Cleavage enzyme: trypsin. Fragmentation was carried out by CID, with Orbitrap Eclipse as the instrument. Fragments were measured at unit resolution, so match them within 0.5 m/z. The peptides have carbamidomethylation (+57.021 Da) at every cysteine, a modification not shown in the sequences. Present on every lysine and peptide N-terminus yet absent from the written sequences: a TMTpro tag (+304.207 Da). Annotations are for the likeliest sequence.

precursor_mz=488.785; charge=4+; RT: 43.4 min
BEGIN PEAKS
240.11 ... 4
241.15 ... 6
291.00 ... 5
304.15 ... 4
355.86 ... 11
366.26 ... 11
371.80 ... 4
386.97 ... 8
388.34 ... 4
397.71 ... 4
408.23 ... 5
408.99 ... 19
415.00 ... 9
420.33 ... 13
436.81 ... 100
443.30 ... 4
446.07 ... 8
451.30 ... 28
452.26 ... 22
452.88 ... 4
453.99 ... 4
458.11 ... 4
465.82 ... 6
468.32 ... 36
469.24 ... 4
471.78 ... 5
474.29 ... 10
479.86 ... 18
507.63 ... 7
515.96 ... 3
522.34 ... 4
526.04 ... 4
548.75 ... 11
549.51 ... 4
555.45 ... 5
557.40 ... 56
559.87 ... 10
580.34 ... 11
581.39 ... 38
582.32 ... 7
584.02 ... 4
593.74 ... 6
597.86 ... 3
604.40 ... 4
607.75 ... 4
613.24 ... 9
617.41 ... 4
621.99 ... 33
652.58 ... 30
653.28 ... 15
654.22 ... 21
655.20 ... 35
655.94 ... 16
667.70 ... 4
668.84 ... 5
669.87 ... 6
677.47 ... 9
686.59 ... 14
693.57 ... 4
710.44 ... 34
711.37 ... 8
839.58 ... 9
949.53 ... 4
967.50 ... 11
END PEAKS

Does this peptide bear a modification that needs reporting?
Negative.

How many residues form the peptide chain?
It has 11 residues.

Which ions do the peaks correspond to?
y1 451.30, y5++ 436.81, y7++ 557.40, y8++ 621.99, y8+++ 415.00, y9++ 686.59, b1 468.32, b2 581.39, b3 710.44, b3++ 355.86, b4 839.58, b4++ 420.33, b5 967.50, y9-H2O++ 677.47, b5-H2O 949.53, b1 iso1 469.24, b2 iso1 582.32, b3 iso1 711.37

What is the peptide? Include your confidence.
1) YLEEQIGAHRK (0.99)

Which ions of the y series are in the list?
y1, y5, y7, y8 and y9.

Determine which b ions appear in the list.
b1, b2, b3, b4 and b5.

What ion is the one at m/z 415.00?
m/z 415.00 is due to y8+++, that is, the last 8 residues (EQIGAHRK), charge 3+.

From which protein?
Histone-lysine N-methyltransferase 2C (KMT2C, Q8NEZ4), residues 3197 to 3207.